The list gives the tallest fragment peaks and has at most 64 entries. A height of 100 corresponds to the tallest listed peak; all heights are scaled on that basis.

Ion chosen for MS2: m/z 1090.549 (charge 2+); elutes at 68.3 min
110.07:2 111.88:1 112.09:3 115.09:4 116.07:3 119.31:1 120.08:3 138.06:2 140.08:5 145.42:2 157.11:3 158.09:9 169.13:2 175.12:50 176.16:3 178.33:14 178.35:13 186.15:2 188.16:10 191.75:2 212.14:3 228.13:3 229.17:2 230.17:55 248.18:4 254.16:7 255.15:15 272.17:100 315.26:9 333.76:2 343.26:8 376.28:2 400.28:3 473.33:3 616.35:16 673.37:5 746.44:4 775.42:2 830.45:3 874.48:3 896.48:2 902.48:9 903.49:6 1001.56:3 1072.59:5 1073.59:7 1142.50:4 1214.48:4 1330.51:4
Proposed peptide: (tmt)-IGTDGTQVAMVQFTDDPR
Conf.: 99%
Modifications: a TMT 6/10/11-plex tag on the N-terminus
Backbone bonds with an ion: 9 of 17
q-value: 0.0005
Protein match: Collagen alpha-1(XIV) chain (COL14A1, Q05707)
Species: Homo sapiens
Fragment assignments: y1 175.12, y2 272.17, b1 343.26, b2 400.28, b4 616.35, b5 673.37, b7 902.48, b8 1001.56, b9 1072.59, y1-H2O 157.11, y1-NH3 158.09, y2-H2O 254.16, y2-NH3 255.15, a1 315.26, a3 473.33, a7 874.48, QV internal 228.13, imm R-NH3 112.09, imm F 120.08, cleaved tag 230.17, b9 isotope 1073.59

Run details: Material from Homo sapiens was analysed. The sample: material: lower extremity artery. The sample was digested using trypsin. MS2 spectra: HCD, acquired on TripleTOF 5600.